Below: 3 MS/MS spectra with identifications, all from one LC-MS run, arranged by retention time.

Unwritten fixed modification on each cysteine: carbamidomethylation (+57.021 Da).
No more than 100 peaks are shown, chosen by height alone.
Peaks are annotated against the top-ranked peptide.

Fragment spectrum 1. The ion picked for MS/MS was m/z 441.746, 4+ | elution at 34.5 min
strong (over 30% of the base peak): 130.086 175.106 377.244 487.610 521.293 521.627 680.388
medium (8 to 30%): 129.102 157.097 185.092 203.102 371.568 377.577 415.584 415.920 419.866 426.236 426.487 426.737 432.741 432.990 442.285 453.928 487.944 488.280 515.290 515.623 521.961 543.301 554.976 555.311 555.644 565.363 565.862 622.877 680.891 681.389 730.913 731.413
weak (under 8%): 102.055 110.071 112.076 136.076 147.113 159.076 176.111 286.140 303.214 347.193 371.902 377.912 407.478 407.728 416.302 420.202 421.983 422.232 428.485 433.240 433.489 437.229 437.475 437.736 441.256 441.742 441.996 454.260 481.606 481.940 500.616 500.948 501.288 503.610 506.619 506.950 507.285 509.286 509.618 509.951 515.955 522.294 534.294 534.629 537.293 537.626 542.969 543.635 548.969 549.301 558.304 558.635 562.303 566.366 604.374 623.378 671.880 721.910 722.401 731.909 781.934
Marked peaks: 303.214 y2, 416.302 y3, 604.374 y5, 565.363 y9++, 377.244 y9+++, 622.877 y10++, 415.584 y10+++, 680.388 y11++, 453.928 y11+++, 730.913 y12++, 487.610 y12+++, 521.293 y13+++, 554.976 y14+++, 203.102 b2, 671.880 y11-NH3++, 721.910 y12-H2O++, 722.401 y12-NH3++, 185.092 b2-H2O, 286.140 b3-H2O, 175.106 a2, 441.742 parent++++, 176.111 a2 13C, 377.577 y9+++ 13C, 377.912 y9+++ 13C2, 415.920 y10+++ 13C, 441.996 parent++++ 13C, 454.260 y11+++ 13C, 487.944 y12+++ 13C, 488.280 y12+++ 13C2, 521.627 y13+++ 13C, 521.961 y13+++ 13C2, 522.294 y13+++ 13C3, 555.311 y14+++ 13C, 555.644 y14+++ 13C2, 565.862 y9++ 13C, 566.366 y9++ 13C2, 623.378 y10++ 13C, 680.891 y11++ 13C, 681.389 y11++ 13C2, 731.413 y12++ 13C, 731.909 y12++ 13C2
Candidate peptides:
1) TTTTDDKRLQSTLKR - very strong
Matched intensity: 63%

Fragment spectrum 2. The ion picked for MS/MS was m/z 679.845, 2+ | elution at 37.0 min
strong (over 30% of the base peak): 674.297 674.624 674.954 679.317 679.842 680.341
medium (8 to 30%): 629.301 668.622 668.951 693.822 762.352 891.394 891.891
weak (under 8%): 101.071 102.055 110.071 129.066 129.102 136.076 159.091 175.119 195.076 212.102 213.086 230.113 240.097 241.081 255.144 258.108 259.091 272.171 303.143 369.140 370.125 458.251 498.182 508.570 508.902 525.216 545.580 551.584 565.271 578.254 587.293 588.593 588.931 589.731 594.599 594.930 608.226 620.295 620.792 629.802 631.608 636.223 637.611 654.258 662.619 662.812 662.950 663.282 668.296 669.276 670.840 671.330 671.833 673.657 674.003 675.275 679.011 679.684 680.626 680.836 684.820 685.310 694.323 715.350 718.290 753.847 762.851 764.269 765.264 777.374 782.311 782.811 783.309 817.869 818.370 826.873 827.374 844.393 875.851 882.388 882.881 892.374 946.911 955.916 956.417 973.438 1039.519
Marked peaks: 175.119 y1, 1039.519 y8, 578.254 b4, 303.143 b2-NH3, 670.840 parent-H2O++, 671.330 parent-NH3++, 679.842 parent++, 102.055 E immonium, 110.071 H immonium, 136.076 Y immonium, 671.833 parent-NH3++ 13C, 680.341 parent++ 13C
Candidate peptides:
1) YREEELHNLR - strong
Matched intensity: 27%
Probable co-eluting peptide: QEEEHEQREEQEWPR, charge 3, m/z 680.30; its peaks: 258.108 b2, 272.171 y2, 458.251 y3, 587.293 y4, 715.350 y5, 844.393 y6, 973.438 y7

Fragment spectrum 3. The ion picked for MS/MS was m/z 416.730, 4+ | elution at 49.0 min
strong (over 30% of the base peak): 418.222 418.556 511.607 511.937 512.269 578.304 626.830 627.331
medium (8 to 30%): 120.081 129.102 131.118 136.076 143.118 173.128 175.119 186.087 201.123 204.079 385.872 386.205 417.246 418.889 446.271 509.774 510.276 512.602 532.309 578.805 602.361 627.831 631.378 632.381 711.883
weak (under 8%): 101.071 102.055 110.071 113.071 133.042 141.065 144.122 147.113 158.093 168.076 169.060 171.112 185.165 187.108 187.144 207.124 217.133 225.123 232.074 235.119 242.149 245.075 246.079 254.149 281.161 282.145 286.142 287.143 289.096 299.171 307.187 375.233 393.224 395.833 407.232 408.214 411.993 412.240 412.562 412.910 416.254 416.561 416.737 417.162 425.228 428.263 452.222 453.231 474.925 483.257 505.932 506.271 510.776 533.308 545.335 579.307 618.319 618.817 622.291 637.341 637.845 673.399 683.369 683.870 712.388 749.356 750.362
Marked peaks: 175.119 y1, 452.222 y3, 749.356 y6, 453.231 y7++, 509.774 y8++, 578.304 y9++, 385.872 y9+++, 626.830 y10++, 683.369 y11++, 711.883 y12++, 474.925 y12+++, 242.149 b2, 299.171 b3, 158.093 y1-NH3, 618.319 y10-NH3++, 225.123 b2-NH3, 281.161 b3-H2O, 282.145 b3-NH3, 101.071 Q immonium, 102.055 E immonium, 110.071 H immonium, 136.076 Y immonium, 386.205 y9+++ 13C, 510.276 y8++ 13C, 510.776 y8++ 13C2, 578.805 y9++ 13C, 579.307 y9++ 13C2, 618.817 y10-NH3++ 13C, 627.331 y10++ 13C, 627.831 y10++ 13C2, 683.870 y11++ 13C, 712.388 y12++ 13C, 750.362 y6 13C
Candidate peptides:
1) IQGIPHLRPAEYNR - very strong
Matched intensity: 35%

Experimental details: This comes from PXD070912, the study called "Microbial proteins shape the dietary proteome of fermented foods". Sample conditions: material: tempeh; extract: SDS lysate, S-Trap tryptic peptides. The digesting enzyme was trypsin. Precursors were fragmented using HCD; instrument: Orbitrap Exploris 480.